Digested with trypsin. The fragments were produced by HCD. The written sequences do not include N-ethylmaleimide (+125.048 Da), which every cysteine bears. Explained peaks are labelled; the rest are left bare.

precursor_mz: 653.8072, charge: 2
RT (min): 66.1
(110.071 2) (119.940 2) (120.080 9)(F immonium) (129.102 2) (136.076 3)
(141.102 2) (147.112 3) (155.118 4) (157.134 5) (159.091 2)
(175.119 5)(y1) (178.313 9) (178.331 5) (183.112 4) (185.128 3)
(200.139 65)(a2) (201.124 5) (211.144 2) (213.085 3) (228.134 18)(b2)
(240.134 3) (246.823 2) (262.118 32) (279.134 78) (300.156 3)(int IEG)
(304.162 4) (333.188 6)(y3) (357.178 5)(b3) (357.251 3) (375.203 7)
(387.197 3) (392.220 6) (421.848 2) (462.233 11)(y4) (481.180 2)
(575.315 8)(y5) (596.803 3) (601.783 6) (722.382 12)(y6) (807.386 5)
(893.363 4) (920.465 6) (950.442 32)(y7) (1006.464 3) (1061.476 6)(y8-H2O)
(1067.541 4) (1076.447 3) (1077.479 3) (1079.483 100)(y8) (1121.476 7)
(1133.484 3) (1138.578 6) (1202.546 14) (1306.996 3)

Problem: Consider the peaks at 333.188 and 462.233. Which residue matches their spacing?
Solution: A gap of 129.045 fits glutamate (E), residue mass 129.043.

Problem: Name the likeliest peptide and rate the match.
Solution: NIECFIEGTR (firm)

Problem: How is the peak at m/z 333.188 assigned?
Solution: The ion y3 accounts for m/z 333.188: the last 3 residues (GTR), charge 1+.

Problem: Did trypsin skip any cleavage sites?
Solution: None present.